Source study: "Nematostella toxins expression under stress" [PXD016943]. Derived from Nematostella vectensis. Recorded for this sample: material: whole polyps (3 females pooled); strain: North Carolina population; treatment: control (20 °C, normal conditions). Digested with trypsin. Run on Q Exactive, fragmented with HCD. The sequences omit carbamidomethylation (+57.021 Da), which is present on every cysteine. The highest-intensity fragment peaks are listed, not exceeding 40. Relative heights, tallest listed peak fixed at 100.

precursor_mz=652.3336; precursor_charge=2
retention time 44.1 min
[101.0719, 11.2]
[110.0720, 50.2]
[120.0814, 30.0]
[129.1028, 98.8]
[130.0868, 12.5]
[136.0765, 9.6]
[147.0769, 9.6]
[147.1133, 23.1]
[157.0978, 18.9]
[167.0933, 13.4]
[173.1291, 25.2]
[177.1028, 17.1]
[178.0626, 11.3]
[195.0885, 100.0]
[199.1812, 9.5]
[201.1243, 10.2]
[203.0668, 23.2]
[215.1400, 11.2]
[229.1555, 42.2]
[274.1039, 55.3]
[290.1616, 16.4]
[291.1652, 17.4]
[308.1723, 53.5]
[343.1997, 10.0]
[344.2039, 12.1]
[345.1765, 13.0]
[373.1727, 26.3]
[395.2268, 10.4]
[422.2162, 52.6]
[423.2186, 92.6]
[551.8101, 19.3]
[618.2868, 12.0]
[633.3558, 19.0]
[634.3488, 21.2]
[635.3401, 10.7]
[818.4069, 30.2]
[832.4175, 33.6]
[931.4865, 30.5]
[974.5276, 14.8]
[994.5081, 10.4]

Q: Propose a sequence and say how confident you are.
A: SDAVLTVDNNQK (99%)

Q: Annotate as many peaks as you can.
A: 101.0719 is imm. Q, 129.1028 is y1-18, 130.0868 is y1-17, 147.1133 is y1, 203.0668 is b2, 274.1039 is b3, 345.1765 is a4, 373.1727 is b4, 618.2868 is y5, 818.4069 is y7, 931.4865 is y8